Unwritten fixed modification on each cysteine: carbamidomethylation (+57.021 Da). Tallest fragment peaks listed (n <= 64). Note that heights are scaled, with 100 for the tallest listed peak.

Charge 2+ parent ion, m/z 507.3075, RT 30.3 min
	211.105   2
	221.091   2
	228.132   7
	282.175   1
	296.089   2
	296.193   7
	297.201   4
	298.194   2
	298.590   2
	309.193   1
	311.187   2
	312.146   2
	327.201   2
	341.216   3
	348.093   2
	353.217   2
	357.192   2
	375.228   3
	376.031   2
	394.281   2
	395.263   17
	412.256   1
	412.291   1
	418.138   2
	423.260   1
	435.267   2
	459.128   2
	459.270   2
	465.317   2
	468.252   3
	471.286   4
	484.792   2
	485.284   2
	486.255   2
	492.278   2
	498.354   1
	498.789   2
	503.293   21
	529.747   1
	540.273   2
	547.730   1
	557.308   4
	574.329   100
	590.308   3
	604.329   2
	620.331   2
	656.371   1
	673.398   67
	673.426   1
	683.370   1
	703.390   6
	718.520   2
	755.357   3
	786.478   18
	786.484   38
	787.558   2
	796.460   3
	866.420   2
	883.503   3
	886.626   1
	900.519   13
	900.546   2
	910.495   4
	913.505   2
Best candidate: LNLVAQSIR
Estimated confidence: very high
Competing matches: none close
Monoisotopic mass: 1012.6029 Da
Precursor error: -2.4 ppm
Matched intensity: 67%
Backbone bonds with an ion: 6 of 8
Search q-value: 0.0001
Protein's organism: Caulobacter vibrioides
Neutral mass: 1012.600 Da
Stretches of unproven order: S7-R9
Marked peaks:
- b(2)-17, 211.105
- b(2), 228.132
- int. NLV, 327.201
- b(3), 341.216
- y(3), 375.228
- int. LVAQ, 412.256
- b(4)-17, 423.260
- y(4)-18, 485.284
- y(4)-17, 486.255
- precursor-17^2, 498.789
- y(4), 503.293
- y(5)-17, 557.308
- y(5), 574.329
- y(6)-17, 656.371
- y(6), 673.398
- y(7), 786.484
- y(8)-17, 883.503
- y(8), 900.519

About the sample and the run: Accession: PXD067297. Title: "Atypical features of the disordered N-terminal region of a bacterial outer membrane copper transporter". The specimen is from Caulobacter vibrioides NA1000. The sample: strain: NA1000; medium: PYE. The enzyme used for digestion was trypsin. The experiment used timsTOF Pro as its mass spectrometer.